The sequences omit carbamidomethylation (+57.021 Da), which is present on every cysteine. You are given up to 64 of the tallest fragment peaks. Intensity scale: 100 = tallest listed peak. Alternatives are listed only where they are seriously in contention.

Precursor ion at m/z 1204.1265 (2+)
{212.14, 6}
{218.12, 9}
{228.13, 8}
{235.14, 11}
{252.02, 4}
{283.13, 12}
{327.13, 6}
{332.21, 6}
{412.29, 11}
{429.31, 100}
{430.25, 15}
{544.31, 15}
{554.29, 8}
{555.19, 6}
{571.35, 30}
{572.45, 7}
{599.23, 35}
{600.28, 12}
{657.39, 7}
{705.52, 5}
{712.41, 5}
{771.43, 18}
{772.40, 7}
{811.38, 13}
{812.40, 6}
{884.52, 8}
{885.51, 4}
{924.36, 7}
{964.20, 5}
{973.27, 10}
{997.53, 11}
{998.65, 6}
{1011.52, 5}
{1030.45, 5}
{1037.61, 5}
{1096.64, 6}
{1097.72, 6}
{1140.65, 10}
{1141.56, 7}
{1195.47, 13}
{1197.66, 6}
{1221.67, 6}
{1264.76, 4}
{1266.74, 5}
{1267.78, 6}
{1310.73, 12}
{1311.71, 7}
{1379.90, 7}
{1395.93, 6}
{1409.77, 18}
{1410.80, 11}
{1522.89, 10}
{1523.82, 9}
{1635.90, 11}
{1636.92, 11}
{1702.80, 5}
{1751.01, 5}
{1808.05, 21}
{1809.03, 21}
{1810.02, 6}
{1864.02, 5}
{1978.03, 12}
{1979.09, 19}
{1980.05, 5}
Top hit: YALNHPDTVEGLVLIN[+0.9840]IDPNAK
Probability: 0.60
Close rivals: YALN[+0.9840]HPDTVEGLVLINIDPNAK [0.20]
The doubt is over which residue is modified.
Fragment matches, taking the likeliest candidate: 218.12 [y2]; 235.14 [b2]; 332.21 [y3]; 412.29 [y4-NH3]; 429.31 [y4]; 430.25 [y4 iso1]; 544.31 [y5]; 571.35 [a5]; 599.23 [b5]; 600.28 [b5 iso1]; 657.39 [y6]; 705.52 [b13²⁺]; 772.40 [y7]; 811.38 [b7]; 812.40 [b7 iso1]; 884.52 [a8]; 885.51 [y8]; 998.65 [y9]; 1011.52 [b9]; 1097.72 [y10]; 1140.65 [b10]; 1141.56 [b10 iso1]; 1195.47 [precursor-H2O²⁺]; 1197.66 [b11]; 1267.78 [y12]; 1310.73 [b12]; 1311.71 [b12 iso1]; 1379.90 [y13-NH3]; 1409.77 [b13]; 1410.80 [b13 iso1]; 1522.89 [b14]; 1523.82 [b14 iso1]; 1635.90 [b15]; 1636.92 [b15 iso1]; 1751.01 [b16]; 1809.03 [y17]; 1810.02 [y17 iso1]; 1864.02 [b17]; 1979.09 [b18]; 1980.05 [b18 iso1]

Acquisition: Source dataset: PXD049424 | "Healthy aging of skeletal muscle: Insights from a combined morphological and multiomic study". The material is from Homo sapiens. Sample conditions: material: skeletal muscle biopsy; clinical group: healthy (no neuromuscular disorder); extract: whole tissue protein lysate, tryptic digest. The proteins had been digested by trypsin. Setup: Orbitrap Fusion Lumos, HCD. The fragment scans are low resolution (about ±0.5 m/z).